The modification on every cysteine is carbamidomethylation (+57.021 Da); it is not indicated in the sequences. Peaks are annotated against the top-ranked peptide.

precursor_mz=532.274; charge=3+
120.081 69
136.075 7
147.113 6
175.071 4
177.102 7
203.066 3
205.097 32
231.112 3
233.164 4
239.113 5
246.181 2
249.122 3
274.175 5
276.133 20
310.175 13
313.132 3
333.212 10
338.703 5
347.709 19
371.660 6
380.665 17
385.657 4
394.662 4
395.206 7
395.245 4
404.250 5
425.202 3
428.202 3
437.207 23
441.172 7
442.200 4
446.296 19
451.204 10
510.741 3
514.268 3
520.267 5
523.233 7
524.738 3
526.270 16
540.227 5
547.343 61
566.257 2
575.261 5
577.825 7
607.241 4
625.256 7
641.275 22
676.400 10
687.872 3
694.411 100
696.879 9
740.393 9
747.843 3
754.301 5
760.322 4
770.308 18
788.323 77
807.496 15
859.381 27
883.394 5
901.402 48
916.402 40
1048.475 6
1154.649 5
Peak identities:
y1+ +K 147.113
y2+ +V 246.181
y3+ +S 333.212
y4+ +L 446.296
y5+ +T 547.343
y5++ 274.175
y6+ +F 694.411
y6++ 347.709
y7+ +L 807.496
y7++ 404.250
y10+ +PSY 1154.649
y10++ 577.825
y12++ +TH 696.879
y13++ +S 740.393
b2+ +DS 203.066
b4+ +TH 441.172
b6+ +PS 625.256
b6++ 313.132
b7+ +Y 788.323
b7++ 394.662
b8+ +L 901.402
b8++ 451.204
b9+ +F 1048.475
b9++ 524.738
b10++ +T 575.261
y6-H2O+ 676.400
y6-H2O++ 338.703
y7-H2O++ 395.245
y12-H2O++ 687.872
b6-H2O+ 607.241
b7-H2O+ 770.308
b7-H2O++ 385.657
b8-H2O+ 883.394
b8-H2O++ 442.200
b10-H2O++ 566.257
a2+ 175.071
a7+ 760.322
precursor-H2O+++ 526.270
internal FT-H2O 231.112
internal TH 239.113
internal FT 249.122
immonium F 120.081
immonium Y 136.075
Candidate: DSTHPSYLFTLSVK
ID confidence: 99%
Alternative assignments: nothing close
Modified residues: none; Elemental formula: C73H111N17O23; Monoisotopic mass: 1593.8039 Da; Explained intensity: 71%; Backbone bonds with an ion: 11 of 13; Order not fixed by the main ion series: T3-H4, P5-S6

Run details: Recorded for this sample: run type: standard. Note that fragmentation was by HCD. These are synthetic peptides, not a digest.